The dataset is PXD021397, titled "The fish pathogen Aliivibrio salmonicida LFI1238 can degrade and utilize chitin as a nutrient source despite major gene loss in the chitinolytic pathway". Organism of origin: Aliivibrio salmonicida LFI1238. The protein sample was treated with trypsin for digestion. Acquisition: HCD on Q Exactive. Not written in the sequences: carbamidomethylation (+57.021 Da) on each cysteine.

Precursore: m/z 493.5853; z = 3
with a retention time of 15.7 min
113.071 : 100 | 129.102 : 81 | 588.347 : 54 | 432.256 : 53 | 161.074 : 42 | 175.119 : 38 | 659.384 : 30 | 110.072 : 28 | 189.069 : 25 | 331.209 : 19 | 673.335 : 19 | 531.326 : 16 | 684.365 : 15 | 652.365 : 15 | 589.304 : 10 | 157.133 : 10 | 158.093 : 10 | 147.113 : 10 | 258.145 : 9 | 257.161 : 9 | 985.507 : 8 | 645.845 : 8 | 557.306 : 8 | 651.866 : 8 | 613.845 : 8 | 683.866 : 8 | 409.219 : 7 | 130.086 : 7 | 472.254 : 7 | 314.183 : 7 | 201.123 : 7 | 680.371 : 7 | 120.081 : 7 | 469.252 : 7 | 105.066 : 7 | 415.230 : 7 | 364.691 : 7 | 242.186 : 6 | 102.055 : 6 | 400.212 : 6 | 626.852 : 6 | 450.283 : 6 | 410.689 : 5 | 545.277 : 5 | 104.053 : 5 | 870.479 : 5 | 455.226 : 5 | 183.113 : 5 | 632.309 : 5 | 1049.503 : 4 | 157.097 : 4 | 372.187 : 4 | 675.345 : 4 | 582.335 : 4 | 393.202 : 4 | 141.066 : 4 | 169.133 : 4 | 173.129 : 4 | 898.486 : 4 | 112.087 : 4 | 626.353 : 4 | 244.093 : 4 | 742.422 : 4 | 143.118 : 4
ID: GMIKDQM(ox)AGVTGVR (near certain)
Theoretical neutral mass: 1477.7381 Da
Precursor mass error: -2.7 ppm
Explained intensity: 64%
Bonds covered: 11 of 13
Source protein: Elongation factor G (fusA, B6ENH1)
Residues: 625-638
Species: Aliivibrio salmonicida
Peak assignments: {"104.053": "imm. M", "112.087": "imm. R-NH3", "129.102": "internal GV-CO", "157.097": "internal GV", "158.093": "y_1-NH3", "161.074": "a_2", "173.129": "internal VT-CO", "175.119": "y_1", "183.113": "internal VT-H2O", "189.069": "b_2", "201.123": "internal VT", "242.186": "internal IK", "244.093": "internal DQ", "257.161": "y_2-NH3", "258.145": "internal GVT", "314.183": "y_3-NH3", "331.209": "y_3", "372.187": "internal KDQ", "393.202": "y_11+++", "410.689": "b_7++", "415.230": "y_4-NH3", "432.256": "y_4", "472.254": "precursor-CH4SO+++", "531.326": "y_5", "545.277": "b_5", "557.306": "y_11-CH4SO++", "588.347": "y_6", "589.304": "y_11++", "613.845": "y_12-CH4SO++", "645.845": "y_12++", "659.384": "y_7", "673.335": "b_6", "742.422": "y_8-CH4SO", "870.479": "y_9-CH4SO", "985.507": "y_10-CH4SO", "1049.503": "y_10"}